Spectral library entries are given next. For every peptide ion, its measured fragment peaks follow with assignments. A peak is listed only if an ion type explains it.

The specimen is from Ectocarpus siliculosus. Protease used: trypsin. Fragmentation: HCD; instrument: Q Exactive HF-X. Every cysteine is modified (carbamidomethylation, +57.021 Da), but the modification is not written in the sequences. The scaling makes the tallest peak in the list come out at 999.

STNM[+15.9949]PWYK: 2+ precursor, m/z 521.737
74.061, 99 "T immonium"
84.082, 291 "K-NH3 immonium"
87.056, 255 "N immonium"
129.103, 999 "y1-H2O"
130.087, 396 "y1-NH3"
136.076, 279 "Y immonium"
147.113, 870 "y1"
161.092, 664 "a2"
171.077, 180 "b2-H2O"
189.087, 433 "b2"
303.131, 146 "b3"
310.175, 418 "y2"
447.204, 132 "int PWY"
489.737, 153 "precursor-CH4SO^2"
496.251, 98 "y3"
593.309, 743 "y4"
740.338, 132 "y5"
790.389, 171 "y6-CH4SO"
854.383, 256 "y6"
Assignment confidence: 99%

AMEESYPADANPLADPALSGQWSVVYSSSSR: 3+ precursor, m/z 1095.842
259.091, 121 "int EE"
261.090, 100 "int ME"
282.181, 158 "int PLA"
284.124, 243 "int PAD"
304.130, 91 "a3"
332.128, 83 "b3"
349.183, 94 "y3"
355.161, 120 "int PADA"
369.213, 88 "int PALS"
390.133, 129 "int MEE"
397.209, 371 "int PLAD"
436.218, 190 "y4"
461.170, 96 "b4"
469.205, 453 "int PADAN"
523.247, 521 "y5"
530.193, 85 "b5-H2O"
548.204, 98 "b5"
554.292, 103 "int PALSGQ"
686.310, 794 "y6"
693.247, 268 "b6-H2O"
711.262, 192 "b6"
785.378, 738 "y7"
847.408, 126 "y16-NH3^2"
855.925, 342 "y16^2"
884.451, 354 "y8"
971.477, 930 "y9"
1054.028, 181 "y20^2"
1157.558, 704 "y10"
1179.457, 222 "b11"
1279.603, 88 "y25-NH3^2"
1285.621, 221 "y11"
1288.136, 122 "y25^2"
1325.615, 93 "y12-NH3"
1342.639, 645 "y12"
1429.673, 999 "y13"
1542.762, 207 "y14"
1575.648, 111 "b15"
1613.796, 123 "y15"
1710.845, 630 "y16"
1825.891, 207 "y17"
1896.915, 122 "y18"
Assignment confidence: 99%

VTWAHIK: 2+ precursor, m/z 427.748
72.082, 999 "V immonium"
74.061, 93 "T immonium"
84.081, 178 "K-NH3 immonium"
86.097, 246 "L/I immonium"
110.072, 209 "H immonium"
129.102, 356 "y1-H2O"
130.087, 164 "y1-NH3"
147.113, 263 "y1"
159.092, 213 "W immonium"
173.129, 531 "a2"
183.113, 50 "b2-H2O"
201.124, 268 "b2"
209.103, 48 "int AH"
223.156, 60 "int HI-CO"
251.151, 99 "int HI"
260.140, 59 "int TW-CO"
260.197, 85 "y2"
288.134, 39 "int TW"
319.177, 76 "y5-NH3^2"
322.189, 80 "int AHI"
327.689, 38 "y5^2"
378.214, 101 "y6^2"
395.182, 233 "int WAH"
397.255, 148 "y3"
468.294, 249 "y4"
496.234, 65 "int TWAH"
508.268, 90 "int WAHI"
654.373, 226 "y5"
755.421, 88 "y6"
Assignment confidence: 99%

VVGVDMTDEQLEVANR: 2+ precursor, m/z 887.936
129.103, 357 "int VG-CO"
157.097, 134 "int VG"
171.149, 913 "a2"
175.119, 318 "y1"
199.144, 761 "b2"
247.074, 62 "int DM"
256.166, 999 "b3"
272.124, 280 "int GVD"
289.162, 193 "y2"
327.239, 395 "a4"
355.234, 123 "b4"
360.199, 570 "y3"
371.192, 175 "int EQL"
403.162, 95 "int GVDM"
459.267, 403 "y4"
470.263, 150 "b5"
588.310, 374 "y5"
701.397, 265 "y6"
829.457, 236 "y7"
958.498, 309 "y8"
1073.522, 485 "y9"
1157.552, 63 "y10-NH3"
1174.571, 592 "y10"
1305.612, 349 "y11"
1402.630, 67 "y12-H2O"
1403.620, 83 "y12-NH3"
1420.637, 784 "y12"
1576.731, 386 "y14"
Assignment confidence: 99%

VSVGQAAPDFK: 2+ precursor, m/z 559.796
84.045, 188 "Q-NH3 immonium"
84.081, 362 "K-NH3 immonium"
101.071, 386 "Q immonium"
120.081, 592 "F immonium"
129.102, 898 "y1-H2O"
130.086, 264 "y1-NH3"
147.113, 642 "y1"
159.113, 711 "a2"
187.108, 848 "b2"
257.124, 159 "int GQA"
268.164, 359 "b3-H2O"
294.181, 686 "y2"
360.155, 145 "int PDF"
506.261, 999 "y4"
577.300, 379 "y5"
648.333, 500 "y6"
833.413, 942 "y8"
1019.506, 191 "y10"
Assignment confidence: 99%